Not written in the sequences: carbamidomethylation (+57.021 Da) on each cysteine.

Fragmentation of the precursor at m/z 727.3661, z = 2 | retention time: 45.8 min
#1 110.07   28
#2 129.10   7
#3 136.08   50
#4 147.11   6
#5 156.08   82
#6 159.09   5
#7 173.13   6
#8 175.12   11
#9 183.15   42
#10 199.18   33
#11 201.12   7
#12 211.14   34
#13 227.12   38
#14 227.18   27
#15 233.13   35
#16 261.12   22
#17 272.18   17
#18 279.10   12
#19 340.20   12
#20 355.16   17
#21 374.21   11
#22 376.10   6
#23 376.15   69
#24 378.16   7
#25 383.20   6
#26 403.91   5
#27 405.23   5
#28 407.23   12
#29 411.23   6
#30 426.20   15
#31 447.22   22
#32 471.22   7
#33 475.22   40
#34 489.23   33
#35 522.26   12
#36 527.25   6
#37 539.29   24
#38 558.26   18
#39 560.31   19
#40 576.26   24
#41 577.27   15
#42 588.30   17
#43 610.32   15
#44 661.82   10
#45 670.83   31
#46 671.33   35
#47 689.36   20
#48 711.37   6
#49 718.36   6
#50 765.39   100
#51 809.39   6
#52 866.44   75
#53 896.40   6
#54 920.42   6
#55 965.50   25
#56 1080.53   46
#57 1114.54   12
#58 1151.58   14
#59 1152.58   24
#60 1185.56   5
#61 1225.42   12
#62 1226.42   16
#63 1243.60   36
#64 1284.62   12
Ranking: {"LPYDVTPEQALAH": 0.99}
PTMs: none
Theoretical neutral mass: 1452.7249 Da
Mass error: -5.0 ppm
Explained intensity: 78%
Cleavages seen: 11 of 12
Source protein: Ras GTPase-activating-like protein IQGAP1 (IQGAP1, P46940)
Position in protein: 1112-1124
Precursor neutral mass: 1452.718 Da
Residues whose order the peaks leave open: P7-E8
Fragment annotation: 110.07 Imm-H; 136.08 Imm-Y; 156.08 y1; 173.13 internal VT-CO; 183.15 a2; 201.12 internal VT; 211.14 b2; 227.12 y2; 233.13 internal PY-CO; 261.12 internal PY; 279.10 internal YD; 340.20 y3; 355.16 internal PEQ; 374.21 b3; 376.15 internal PYD; 378.16 internal YDV; 383.20 y7++; 411.23 y4; 426.20 internal PEQA; 471.22 b4-H2O; 475.22 internal PYDV; 489.23 b4; 522.26 y5-NH3; 539.29 y5; 560.31 a5; 576.26 internal PYDVT; 588.30 b5; 610.32 internal PEQALA; 661.82 y12-H2O++; 670.83 y12++; 671.33 b6-H2O; 689.36 b6; 718.36 p-H2O++; 765.39 y7; 866.44 y8; 965.50 y9; 1080.53 y10; 1114.54 b10; 1243.60 y11

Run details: The sample was prepared from Homo sapiens. Precursor fragmentation: HCD.